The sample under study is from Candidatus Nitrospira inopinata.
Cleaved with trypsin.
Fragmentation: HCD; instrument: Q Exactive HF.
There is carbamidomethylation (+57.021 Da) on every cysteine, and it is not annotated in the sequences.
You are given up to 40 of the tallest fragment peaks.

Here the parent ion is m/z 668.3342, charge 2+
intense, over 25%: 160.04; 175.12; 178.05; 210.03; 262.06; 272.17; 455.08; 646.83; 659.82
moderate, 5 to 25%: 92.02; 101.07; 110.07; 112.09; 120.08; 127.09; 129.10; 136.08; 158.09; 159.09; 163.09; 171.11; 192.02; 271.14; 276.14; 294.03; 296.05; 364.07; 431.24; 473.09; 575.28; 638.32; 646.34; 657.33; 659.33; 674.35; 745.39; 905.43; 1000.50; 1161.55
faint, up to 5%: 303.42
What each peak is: y(1) +R 175.12 | y(2) +P 272.17 | y(5) +TSD 575.28 | y(6) +V 674.35 | y(7) +A 745.39 | b(2) +LG 171.11 | b(12) 1161.55 | y(1)-17 158.09 | prec-18^2 659.33 | prec-17^2 659.82 | Imm-R-17 112.09 | Imm-F 120.08
Top candidate: LGASDFAVTSDPR (0.99)
Molecular formula: C57H90N16O21
Share of listed intensity explained: 30%
Bond coverage: 6 of 12
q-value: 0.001
Source protein: Alcohol dehydrogenase, NADP-dependent (adhC, A0A0S4KQ73)
Position in protein: 217-229
Taxon: Candidatus Nitrospira
Stretches of unproven order: L1-G2, A3-F6, T9-D11